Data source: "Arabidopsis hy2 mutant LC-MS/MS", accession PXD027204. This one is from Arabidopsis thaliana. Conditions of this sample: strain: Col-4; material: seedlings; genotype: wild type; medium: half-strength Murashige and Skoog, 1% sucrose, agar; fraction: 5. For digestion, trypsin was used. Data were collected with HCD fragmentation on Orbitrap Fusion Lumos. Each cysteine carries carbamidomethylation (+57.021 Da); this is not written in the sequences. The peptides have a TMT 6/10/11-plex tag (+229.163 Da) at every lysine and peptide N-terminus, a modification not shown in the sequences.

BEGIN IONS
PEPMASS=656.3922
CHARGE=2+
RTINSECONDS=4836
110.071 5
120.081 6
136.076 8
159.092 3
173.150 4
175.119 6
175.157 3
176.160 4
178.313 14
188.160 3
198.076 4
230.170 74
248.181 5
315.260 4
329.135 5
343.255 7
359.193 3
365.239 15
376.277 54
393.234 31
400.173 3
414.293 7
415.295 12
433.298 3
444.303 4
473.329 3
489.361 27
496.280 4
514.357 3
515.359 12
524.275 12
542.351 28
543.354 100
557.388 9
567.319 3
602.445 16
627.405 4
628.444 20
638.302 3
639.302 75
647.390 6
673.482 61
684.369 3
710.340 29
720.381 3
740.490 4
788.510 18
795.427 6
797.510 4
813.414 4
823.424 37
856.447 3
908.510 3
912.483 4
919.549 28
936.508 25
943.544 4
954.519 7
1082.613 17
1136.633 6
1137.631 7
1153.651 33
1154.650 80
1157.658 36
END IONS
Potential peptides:
* YMDALLK (confidence 99%)
Chemical formula: C55[13C]8H104N10[15N]2O15S | Cleavages seen: 6 of 6 | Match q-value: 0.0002 | Precursor neutral mass: 1310.770 Da | Stretches of unproven order: none
Identified fragments: 136.076 imm Y | 230.170 intact tag | 365.239 a1 | 376.277 y1 | 393.234 b1 | 489.361 y2 | 496.280 a2 | 524.275 b2 | 602.445 y3 | 639.302 b3 | 647.390 precursor-H2O++ | 673.482 y4 | 710.340 b4 | 788.510 y5 | 795.427 a5 | 823.424 b5 | 908.510 a6 | 919.549 y6 | 936.508 b6